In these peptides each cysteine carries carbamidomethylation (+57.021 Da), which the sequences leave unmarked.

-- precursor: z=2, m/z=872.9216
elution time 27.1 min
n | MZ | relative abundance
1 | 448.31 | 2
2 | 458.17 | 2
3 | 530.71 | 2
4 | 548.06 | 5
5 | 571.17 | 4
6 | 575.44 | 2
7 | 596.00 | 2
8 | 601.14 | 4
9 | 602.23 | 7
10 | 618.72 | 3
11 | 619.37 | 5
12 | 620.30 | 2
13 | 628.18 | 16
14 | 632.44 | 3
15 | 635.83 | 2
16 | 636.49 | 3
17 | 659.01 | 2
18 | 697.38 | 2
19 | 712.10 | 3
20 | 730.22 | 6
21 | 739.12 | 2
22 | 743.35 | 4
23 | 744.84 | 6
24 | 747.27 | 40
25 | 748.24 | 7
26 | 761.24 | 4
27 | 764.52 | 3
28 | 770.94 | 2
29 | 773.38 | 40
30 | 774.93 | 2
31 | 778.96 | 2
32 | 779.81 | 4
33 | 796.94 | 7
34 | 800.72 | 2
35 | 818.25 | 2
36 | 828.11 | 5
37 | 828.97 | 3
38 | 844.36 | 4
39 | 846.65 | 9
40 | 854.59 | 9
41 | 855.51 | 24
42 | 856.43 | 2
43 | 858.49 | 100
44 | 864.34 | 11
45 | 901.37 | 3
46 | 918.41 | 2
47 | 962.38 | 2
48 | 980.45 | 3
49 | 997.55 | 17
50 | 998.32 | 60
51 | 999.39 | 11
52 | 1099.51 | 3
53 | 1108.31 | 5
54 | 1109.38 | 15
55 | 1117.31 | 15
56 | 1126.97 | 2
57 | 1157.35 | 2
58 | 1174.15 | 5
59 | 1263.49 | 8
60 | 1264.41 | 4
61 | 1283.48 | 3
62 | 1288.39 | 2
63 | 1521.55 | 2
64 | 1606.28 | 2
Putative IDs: {"AQGPQHQPGSEGPSYAK[Label:13C(6)]": "secure"}
Modified residues: a heavy SILAC label on K17
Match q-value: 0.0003
Species: Mus musculus
Precursor neutral mass: 1743.829 Da
Stretches of unproven order: A1-Q2, P4-Q5, H6-Q7, P8-E11, P13-Y15, A16-K17
Peak annotations: 571.17 y5 | 601.14 b6-H2O | 602.23 b6-NH3 | 628.18 y6 | 730.22 b7-NH3 | 744.84 y14^2 | 747.27 b7 | 748.24 b7 13C | 773.38 y15^2 | 998.32 y10 | 999.39 y10 13C | 1108.31 y11-H2O | 1109.38 y11-NH3 | 1117.31 b11 | 1157.35 b12-NH3 | 1263.49 y12 | 1264.41 y12 13C | 1521.55 b15

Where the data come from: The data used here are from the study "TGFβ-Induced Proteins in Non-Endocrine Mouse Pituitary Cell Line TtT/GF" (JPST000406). The sample was sourced from Mus musculus. The sample: strain: TtT/GF; material: cultured cells; silac mix: vehicle (light) and TGFβ (heavy); fraction: fraction 15. Protein digestion was performed with trypsin. Acquisition was done on LTQ Orbitrap. Expect fragment mass errors of up to 0.5 m/z.